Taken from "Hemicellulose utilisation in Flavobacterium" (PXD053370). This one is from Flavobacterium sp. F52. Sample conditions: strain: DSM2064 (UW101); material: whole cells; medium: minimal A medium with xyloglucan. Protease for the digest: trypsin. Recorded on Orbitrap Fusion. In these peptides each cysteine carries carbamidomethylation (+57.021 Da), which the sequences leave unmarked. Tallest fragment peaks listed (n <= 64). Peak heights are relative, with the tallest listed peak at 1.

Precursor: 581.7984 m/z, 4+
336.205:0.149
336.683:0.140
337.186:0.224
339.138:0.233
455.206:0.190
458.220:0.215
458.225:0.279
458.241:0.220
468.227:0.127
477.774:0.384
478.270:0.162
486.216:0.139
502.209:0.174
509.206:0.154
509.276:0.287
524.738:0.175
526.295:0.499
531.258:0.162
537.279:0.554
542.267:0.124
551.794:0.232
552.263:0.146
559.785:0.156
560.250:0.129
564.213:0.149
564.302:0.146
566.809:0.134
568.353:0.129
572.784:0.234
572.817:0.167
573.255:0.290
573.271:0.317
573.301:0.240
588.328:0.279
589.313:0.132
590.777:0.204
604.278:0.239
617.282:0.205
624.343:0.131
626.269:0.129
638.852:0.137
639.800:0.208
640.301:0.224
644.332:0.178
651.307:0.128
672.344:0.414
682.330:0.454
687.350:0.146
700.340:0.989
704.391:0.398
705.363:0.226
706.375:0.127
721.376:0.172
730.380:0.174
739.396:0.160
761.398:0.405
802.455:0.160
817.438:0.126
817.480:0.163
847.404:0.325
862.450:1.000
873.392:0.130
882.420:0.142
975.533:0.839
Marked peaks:
761.398 y6
862.450 y7 +T
975.533 y8 +I
588.328 y10++ +TV
638.852 y11++ +T
739.396 y13++ +SN
336.205 b3 +VVH
537.279 b6 +GGS
700.340 b7 +Y
847.404 b8 +F
524.738 b10++ +SN
687.350 y12-NH3++
730.380 y13-H2O++
682.330 b7-H2O
617.282 b12-NH3++
672.344 a7
339.138 int(HGGS)
ID: VVHGGSYFSNTTVITEEVKEK (confidence 0.90)
Elemental formula: C103H162N26O35
Calculated monoisotopic mass: 2323.1696 Da
Error: -2.2 ppm
Intensity explained: 42%
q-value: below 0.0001